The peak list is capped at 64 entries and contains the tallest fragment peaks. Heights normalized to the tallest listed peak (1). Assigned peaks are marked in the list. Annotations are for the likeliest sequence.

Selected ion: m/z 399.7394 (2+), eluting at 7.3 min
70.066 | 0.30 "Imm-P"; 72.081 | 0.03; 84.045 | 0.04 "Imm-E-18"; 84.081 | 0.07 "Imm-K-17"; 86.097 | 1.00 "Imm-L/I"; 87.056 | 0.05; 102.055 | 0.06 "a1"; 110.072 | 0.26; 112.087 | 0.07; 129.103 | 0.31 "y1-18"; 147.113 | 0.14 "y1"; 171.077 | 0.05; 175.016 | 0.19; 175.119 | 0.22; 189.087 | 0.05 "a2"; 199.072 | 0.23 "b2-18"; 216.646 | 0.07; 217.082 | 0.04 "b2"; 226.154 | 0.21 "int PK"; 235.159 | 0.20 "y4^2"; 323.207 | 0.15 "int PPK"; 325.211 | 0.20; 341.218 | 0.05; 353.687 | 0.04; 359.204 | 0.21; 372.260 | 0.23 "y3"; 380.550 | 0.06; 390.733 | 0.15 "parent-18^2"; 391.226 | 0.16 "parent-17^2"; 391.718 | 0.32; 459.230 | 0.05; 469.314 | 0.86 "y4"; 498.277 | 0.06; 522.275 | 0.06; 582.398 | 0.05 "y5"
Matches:
- ESLPPKK: highly likely
Modified residues: none | Elemental formula: C36H63N9O11 | Precursor mass error: -0.6 ppm | Cleavages seen: 4 of 6 | Protein match: Propionyl-CoA carboxylase beta chain (PCCase) (Propanoyl-CoA:carbon dioxide ligase) (pcc, Q0RRE6) | Location: 471-477 | Protein's organism: Frankia alni | Observed mass: 797.464 Da | Order not shown by the fragments: E1-S2, P5-K6

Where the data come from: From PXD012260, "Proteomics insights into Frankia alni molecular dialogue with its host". The sample derives from Frankia alni ACN14a. Experimental condition: strain: ACN14a. Protease for the digest: trypsin. Analysis was carried out on Q Exactive.